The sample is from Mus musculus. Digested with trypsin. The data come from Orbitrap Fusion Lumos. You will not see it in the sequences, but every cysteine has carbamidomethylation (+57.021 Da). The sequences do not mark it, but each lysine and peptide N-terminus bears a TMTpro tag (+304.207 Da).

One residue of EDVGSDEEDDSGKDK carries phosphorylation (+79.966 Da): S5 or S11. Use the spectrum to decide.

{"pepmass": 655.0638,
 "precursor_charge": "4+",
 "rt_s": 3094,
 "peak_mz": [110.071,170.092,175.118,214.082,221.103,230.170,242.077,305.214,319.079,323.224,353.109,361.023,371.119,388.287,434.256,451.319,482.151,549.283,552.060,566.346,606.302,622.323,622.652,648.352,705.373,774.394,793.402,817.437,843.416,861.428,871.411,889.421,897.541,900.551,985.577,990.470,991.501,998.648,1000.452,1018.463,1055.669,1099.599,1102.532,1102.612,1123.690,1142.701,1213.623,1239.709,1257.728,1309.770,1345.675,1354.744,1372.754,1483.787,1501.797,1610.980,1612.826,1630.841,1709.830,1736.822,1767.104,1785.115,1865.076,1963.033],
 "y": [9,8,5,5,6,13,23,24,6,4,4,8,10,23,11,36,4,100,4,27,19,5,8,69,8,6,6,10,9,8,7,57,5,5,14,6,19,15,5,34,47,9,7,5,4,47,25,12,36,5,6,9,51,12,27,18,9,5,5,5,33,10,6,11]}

For y5 at 1142.701, y6 at 1257.728 and y7 at 1372.754, S5 gives a match and placement on S11 gives none. EDVGS(+79.97)DEEDDSGKDK, with S5 as the site.

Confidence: almost certain, 98%
Assigned peaks:
- cleaved tag, 305.214
- b1, 434.256
- y1, 451.319
- b2, 549.283
- y2, 566.346
- b3, 648.352
- b4, 705.373
- b5-H3PO4, 774.394
- b6-H3PO4, 889.421
- y3, 998.648
- b7-H3PO4, 1018.463
- y4, 1055.669
- y5, 1142.701
- y6-H2O, 1239.709
- y6, 1257.728
- y7-H2O, 1354.744
- y7, 1372.754
- y8-H2O, 1483.787
- y8, 1501.797
- y9-H2O, 1612.826
- y9, 1630.841